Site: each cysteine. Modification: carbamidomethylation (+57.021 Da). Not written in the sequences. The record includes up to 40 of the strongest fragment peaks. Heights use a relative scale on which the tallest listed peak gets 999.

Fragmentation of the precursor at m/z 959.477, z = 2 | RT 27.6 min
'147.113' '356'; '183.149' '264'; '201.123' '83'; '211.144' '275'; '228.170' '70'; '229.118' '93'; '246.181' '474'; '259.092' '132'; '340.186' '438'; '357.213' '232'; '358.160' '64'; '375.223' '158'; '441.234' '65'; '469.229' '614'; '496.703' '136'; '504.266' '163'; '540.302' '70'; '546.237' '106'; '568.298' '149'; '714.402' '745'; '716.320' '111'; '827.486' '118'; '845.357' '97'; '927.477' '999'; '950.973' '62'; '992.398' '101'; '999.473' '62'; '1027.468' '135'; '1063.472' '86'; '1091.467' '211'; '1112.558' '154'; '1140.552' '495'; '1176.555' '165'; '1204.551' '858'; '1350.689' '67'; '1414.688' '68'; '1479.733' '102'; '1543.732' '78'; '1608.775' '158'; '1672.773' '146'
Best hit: VEESRDEM(ox)VLPLEEVK
Estimated confidence: 99%
Close rivals: none found
Modified residues: oxidation on M8
Monoisotopic mass: 1916.9401 Da
Share of listed intensity explained: 95%
Bond coverage: 11 of 15
Species: Aliivibrio salmonicida
Measured neutral mass: 1916.939 Da
Order not fixed by the main ion series: V1-E2, S4-D6, P11-L12
Fragment ions: y1 at 147.113; int LP-CO at 183.149; a2 at 201.123; int LP at 211.144; y2-H2O at 228.170; b2 at 229.118; y2 at 246.181; int EE at 259.092; int PLE at 340.186; y3-H2O at 357.213; b3 at 358.160; y3 at 375.223; int PLEE at 469.229; b8^2+ at 496.703; y4 at 504.266; b9^2+ at 546.237; int PLEEV at 568.298; y6 at 714.402; b6 at 716.320; y7 at 827.486; b7 at 845.357; p-CH4SO^2+ at 927.477; b8 at 992.398; b9-CH4SO at 1027.468; a9 at 1063.472; b9 at 1091.467; b10-CH4SO at 1140.552; a10 at 1176.555; b10 at 1204.551; b12-CH4SO at 1350.689; b12 at 1414.688; b13-CH4SO at 1479.733; b13 at 1543.732; b14-CH4SO at 1608.775; b14 at 1672.773

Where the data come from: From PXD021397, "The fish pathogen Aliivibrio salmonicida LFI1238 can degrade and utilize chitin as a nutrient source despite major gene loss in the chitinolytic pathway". Taxonomy: Aliivibrio salmonicida LFI1238. Recorded for this sample: strain: LFI1238; medium: minimal medium with 1% beta-chitin as sole carbon source; time: mid-exponential phase. Protease for the digest: trypsin. The instrument in this experiment was Q Exactive; ions were fragmented by HCD.